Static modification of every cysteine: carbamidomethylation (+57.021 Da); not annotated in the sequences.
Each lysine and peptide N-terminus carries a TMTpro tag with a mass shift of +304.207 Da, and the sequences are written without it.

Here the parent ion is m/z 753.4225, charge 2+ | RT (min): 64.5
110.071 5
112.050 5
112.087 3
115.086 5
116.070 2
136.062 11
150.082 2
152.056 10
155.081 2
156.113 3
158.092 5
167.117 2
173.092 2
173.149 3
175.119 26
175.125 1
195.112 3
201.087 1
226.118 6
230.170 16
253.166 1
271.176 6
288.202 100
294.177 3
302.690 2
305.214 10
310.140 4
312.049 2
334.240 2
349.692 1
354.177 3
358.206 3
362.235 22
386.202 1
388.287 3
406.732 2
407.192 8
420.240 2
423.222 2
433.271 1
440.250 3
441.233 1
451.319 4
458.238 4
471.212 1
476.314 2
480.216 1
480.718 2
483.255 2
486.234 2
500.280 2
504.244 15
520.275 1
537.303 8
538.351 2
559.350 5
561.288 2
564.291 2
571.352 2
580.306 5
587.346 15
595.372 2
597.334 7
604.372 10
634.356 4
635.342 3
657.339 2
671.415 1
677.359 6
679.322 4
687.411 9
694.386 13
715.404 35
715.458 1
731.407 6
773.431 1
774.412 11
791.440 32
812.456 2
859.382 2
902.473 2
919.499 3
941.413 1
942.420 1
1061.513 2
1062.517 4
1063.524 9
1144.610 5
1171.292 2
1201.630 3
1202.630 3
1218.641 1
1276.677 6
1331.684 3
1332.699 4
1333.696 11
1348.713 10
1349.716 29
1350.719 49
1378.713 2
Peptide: GPQQPPPPDLR
Probability: 99%
Monoisotopic mass: 1504.8323 Da
Precursor error: -1.2 ppm
Source protein: Growth/differentiation factor 6 (GDF6, Q6KF10)
Residues: 251-261
Measured neutral mass: 1504.830 Da
Residues the ladder does not order: P2-Q3, P8-D9
Matched peaks:
- R-NH3 immonium, 112.087
- y1-NH3, 158.092
- int. PP-CO, 167.117
- y1, 175.119
- int. PP, 195.112
- int. PQ, 226.118
- y2-NH3, 271.176
- y2, 288.202
- whole tag, 305.214
- int. PPD, 310.140
- a1, 334.240
- int. PQQ, 354.177
- b1, 362.235
- y3-NH3, 386.202
- int. PPPD, 407.192
- int. PPDL, 423.222
- y4-NH3, 483.255
- y4, 500.280
- int. PPPPD, 504.244
- int. PPPDL, 520.275
- a3, 559.350
- y10-NH3++, 564.291
- y5-NH3, 580.306
- b3, 587.346
- y5, 597.334
- y6-NH3, 677.359
- a4, 687.411
- y6, 694.386
- b4, 715.404
- y7-H2O, 773.431
- y7-NH3, 774.412
- y7, 791.440
- b5, 812.456
- y8-NH3, 902.473
- y8, 919.499
- y10, 1144.610
- b9, 1218.641

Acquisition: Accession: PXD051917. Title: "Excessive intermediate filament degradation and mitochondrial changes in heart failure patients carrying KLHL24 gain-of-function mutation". In terms of species, the sample is from Homo sapiens. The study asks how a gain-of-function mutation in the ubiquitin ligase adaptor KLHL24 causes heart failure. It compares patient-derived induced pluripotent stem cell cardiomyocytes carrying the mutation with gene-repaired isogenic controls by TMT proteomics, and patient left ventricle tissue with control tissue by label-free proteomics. Protease used: trypsin. Instrument: Orbitrap Exploris 480, HCD.